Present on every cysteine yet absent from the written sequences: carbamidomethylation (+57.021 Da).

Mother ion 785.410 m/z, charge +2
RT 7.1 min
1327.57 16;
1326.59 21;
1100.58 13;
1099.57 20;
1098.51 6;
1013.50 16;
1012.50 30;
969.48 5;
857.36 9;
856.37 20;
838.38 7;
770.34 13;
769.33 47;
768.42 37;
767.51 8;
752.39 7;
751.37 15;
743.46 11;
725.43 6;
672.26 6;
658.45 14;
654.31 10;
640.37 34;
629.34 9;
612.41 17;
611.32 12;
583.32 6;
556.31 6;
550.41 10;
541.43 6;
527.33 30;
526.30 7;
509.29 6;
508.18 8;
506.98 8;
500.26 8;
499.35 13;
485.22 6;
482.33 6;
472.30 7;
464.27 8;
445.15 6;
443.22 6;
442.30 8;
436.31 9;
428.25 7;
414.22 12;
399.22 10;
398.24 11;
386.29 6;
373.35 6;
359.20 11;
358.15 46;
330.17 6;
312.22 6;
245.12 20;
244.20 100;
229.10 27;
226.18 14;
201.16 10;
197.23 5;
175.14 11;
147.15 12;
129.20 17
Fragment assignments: 147.15: y1, 244.20: y2, 359.20: y3, 743.46: y6, 1012.50: y9, 506.98: y9 2+, 1099.57: y10, 550.41: y10 2+, 229.10: b2, 358.15: b3, 1326.59: b12, 226.18: y2-H2O, 725.43: y6-H2O, 201.16: a2, 330.17: a3, 1013.50: y9 iso1, 1100.58: y10 iso1, 1327.57: b12 iso1
Rank 1: LDEISPGDKQKDPK
Probability: 99%
Mods: none
Calculated monoisotopic mass: 1568.8046 Da
Explained intensity: 42%
Bond coverage: 8 of 13
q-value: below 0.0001
Protein: Ribonuclease 3 (rnc, P0A7Y2)
Position in protein: 144-157
Species: Escherichia coli
Measured neutral mass: 1568.805 Da

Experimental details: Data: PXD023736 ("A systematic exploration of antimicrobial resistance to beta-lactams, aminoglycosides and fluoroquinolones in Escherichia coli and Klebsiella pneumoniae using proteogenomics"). Sample source (organism): Escherichia coli. Conditions of this sample: material: cell pellet; medium: Mueller-Hinton II broth; time: overnight culture. Proteins were digested with trypsin. Acquisition details: instrument Orbitrap Fusion Lumos, fragmentation HCD. Fragment tolerance: 0.5 m/z.